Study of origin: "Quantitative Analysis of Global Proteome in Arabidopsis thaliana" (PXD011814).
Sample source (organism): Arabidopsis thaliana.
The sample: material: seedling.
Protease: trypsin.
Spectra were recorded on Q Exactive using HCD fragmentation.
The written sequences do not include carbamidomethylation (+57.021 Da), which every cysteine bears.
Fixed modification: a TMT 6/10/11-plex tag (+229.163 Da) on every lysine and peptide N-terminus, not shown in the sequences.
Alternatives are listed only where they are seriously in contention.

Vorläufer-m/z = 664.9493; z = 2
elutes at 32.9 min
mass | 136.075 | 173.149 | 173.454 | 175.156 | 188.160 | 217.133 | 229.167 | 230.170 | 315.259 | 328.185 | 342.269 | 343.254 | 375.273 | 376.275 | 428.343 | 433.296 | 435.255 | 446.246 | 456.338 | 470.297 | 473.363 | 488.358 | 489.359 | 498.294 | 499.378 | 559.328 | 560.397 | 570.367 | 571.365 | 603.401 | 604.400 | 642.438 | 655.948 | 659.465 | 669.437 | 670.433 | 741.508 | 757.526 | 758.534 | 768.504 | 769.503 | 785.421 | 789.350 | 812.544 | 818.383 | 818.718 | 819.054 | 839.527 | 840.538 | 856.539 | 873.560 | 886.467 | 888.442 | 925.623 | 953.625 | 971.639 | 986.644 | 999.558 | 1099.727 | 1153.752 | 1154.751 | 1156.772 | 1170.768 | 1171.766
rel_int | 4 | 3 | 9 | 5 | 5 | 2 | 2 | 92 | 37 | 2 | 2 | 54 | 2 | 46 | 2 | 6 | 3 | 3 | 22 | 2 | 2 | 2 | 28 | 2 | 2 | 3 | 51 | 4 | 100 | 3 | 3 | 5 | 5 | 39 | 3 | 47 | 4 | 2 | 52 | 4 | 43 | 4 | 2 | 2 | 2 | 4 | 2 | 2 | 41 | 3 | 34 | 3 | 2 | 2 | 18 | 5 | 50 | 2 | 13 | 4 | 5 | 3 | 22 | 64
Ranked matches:
#1 LLDVVAIK	0.80
#2 ILDVVALK	0.10
#3 LLDVVALK	0.10
I/L variants: identical fragment masses.
Explained peaks (best match): tag ion at 230.170 | a1 at 315.259 | LDV internal at 328.185 | b1 at 343.254 | y1 at 376.275 | a2 at 428.343 | b2 at 456.338 | y2 at 489.359 | y3 at 560.397 | b3 at 571.365 | y4-NH3 at 642.438 | p-H2O^2 at 655.948 | y4 at 659.465 | b4 at 670.433 | y5-NH3 at 741.508 | y5 at 758.534 | b5 at 769.503 | a6 at 812.544 | b6 at 840.538 | y6-NH3 at 856.539 | y6 at 873.560 | a7 at 925.623 | b7 at 953.625 | y7 at 986.644